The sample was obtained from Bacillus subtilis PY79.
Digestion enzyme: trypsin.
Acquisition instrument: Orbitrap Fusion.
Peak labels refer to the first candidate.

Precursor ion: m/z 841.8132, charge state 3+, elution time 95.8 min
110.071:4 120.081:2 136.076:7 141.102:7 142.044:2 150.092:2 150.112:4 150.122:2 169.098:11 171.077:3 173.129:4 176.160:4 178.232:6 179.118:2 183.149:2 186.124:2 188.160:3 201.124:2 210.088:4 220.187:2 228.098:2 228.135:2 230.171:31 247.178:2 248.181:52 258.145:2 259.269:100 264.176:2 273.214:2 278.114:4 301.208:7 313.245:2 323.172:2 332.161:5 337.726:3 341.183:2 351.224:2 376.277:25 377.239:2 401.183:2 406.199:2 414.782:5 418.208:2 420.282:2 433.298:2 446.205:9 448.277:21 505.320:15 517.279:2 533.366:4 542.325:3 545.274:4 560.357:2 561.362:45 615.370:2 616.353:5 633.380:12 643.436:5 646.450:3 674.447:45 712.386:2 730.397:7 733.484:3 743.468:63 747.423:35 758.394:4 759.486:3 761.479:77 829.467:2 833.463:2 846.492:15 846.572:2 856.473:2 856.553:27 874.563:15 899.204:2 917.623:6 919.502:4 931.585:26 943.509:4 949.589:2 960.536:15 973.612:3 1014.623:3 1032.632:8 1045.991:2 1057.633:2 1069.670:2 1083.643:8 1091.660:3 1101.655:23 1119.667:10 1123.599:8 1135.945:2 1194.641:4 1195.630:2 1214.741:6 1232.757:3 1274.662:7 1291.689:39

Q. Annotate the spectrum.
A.
b(5) 761.479
b(5)-H2O 743.468
b(4) 674.447
b(3) 561.362
y(9) 1291.689
y(4) 747.423
whole tag 230.171
b(6)-H2O 856.553
b(7) 931.585
y(1) 376.277
b(9)-H2O 1101.655
b(2) 448.277
y(2) 505.320
y(6) 960.536
b(6) 874.563
y(5) 846.492
y(3) 633.380
internal-PA 169.098
b(9) 1119.667
internal-PAYN 446.205
b(8) 1032.632
y(7) 1123.599
b(1) 301.208
y(9)-NH3 1274.662
y(4)-NH3 730.397
internal-PA-CO 141.102
immonium Y 136.076
b(10)-H2O 1214.741
internal-PAY 332.161
y(3)-NH3 616.353
a(3) 533.366
y(6)-NH3 943.509
y(8) 1194.641
internal-PAYNV 545.274
internal-YN 278.114
internal-LS-CO 173.129
b(8)-H2O 1014.623
a(4) 646.450
a(5) 733.484
b(10) 1232.757
immonium F 120.081
internal-LS 201.124
a(1) 273.214
a(6) 846.572
y(3)-H2O 615.370
internal-SIG 258.145
a(2) 420.282
y(5)-NH3 829.467

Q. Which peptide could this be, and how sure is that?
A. {"[TMT6plex]-AFILSIGTSLPAYNVNQEK[TMT6plex]": "confident, 99%"}

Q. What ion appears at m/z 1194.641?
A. m/z 1194.641 represents y(8), namely the last 8 residues (AYNVNQEK), charge 1+.

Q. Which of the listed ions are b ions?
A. b1, b2, b3, b4, b5, b6, b7, b8, b9 and b10.

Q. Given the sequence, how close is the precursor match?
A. The theoretical m/z is 841.8123, which gives an error of +1.1 ppm.

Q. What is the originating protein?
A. Putative chalcone synthase (bcsA, P54157), residues 2 to 20 (other genes whose proteins hold it: 1).